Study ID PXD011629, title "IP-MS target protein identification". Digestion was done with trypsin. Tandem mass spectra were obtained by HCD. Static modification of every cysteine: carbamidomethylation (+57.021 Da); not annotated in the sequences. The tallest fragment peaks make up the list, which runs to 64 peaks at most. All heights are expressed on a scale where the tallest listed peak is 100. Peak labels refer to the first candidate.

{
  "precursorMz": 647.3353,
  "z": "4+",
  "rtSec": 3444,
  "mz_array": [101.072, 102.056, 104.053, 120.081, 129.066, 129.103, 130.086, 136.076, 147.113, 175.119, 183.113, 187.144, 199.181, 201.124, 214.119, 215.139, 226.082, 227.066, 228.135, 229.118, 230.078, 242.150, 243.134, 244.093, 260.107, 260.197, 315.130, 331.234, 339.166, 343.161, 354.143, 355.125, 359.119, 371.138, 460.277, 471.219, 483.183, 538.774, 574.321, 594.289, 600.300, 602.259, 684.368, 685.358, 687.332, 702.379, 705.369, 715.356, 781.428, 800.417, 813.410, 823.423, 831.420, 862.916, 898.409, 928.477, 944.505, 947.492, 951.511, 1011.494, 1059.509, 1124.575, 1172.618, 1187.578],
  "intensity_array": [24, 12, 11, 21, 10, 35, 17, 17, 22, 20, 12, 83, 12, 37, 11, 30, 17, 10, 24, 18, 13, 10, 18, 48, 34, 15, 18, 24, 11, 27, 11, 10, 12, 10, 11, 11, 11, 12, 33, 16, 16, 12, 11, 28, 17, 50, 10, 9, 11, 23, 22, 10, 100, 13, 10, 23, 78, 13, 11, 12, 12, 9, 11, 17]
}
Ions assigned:
  831.42 y7
  944.51 y8
  702.38 y6
  244.09 int QD
  201.12 int SL
  129.10 y1-H2O
  260.11 int QM
  574.32 y5
  215.14 int LE-CO
  685.36 y6-NH3
  343.16 int VQD
  101.07 immonium Q
  228.14 int QV
  331.23 y3
  928.48 b8
  800.42 b7
  813.41 y7-H2O
  147.11 y1
  315.13 int NEA
  243.13 int LE
  229.12 int DI
  1187.58 b10
  130.09 y1-NH3
  687.33 b6
  600.30 b5
  594.29 b10++
  260.20 y2
  183.11 int SL-H2O
  1059.51 b9
  102.06 immonium E
  104.05 immonium M
  684.37 y6-H2O
  214.12 b2
  471.22 int QVQD
  460.28 y4
  1172.62 y10
  242.15 int LQ
Candidate sequences:
  VNKEESLQMQVQDILEQNEALK, very high, 99%
Modified residues: none
Theoretical neutral mass: 2585.3007 Da
Mass error: +4.4 ppm